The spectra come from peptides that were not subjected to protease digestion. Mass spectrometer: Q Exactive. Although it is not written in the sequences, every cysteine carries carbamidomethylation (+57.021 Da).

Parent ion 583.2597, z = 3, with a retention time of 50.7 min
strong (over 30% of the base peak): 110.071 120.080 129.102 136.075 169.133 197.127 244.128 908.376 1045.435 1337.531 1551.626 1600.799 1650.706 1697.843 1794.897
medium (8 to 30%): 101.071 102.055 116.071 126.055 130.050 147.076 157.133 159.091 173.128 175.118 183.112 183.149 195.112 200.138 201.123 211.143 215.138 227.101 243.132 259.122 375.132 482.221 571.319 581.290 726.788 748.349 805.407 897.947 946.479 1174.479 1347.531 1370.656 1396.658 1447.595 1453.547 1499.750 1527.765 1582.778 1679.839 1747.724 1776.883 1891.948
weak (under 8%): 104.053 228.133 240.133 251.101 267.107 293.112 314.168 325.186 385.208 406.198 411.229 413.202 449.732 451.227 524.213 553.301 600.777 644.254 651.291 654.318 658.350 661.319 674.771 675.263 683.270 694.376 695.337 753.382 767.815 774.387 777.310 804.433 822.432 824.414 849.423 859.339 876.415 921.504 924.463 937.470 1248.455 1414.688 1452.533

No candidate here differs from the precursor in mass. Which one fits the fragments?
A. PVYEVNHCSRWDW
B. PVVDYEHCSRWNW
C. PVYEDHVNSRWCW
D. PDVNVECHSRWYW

Candidate B.

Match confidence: 99%
Marked peaks:
ion	m/z
a2+	169.133
y11+	1551.626
y7+	1045.435
immonium H	110.071
immonium Y	136.075
y6+	908.376
b2+	197.127
y12+	1650.706
y9+	1337.531
immonium W	159.091
y5+	748.349
immonium E	102.055
y10++	726.788
y8+	1174.479
internal-VVD	314.168
y4+	661.319
y11-NH3++	767.815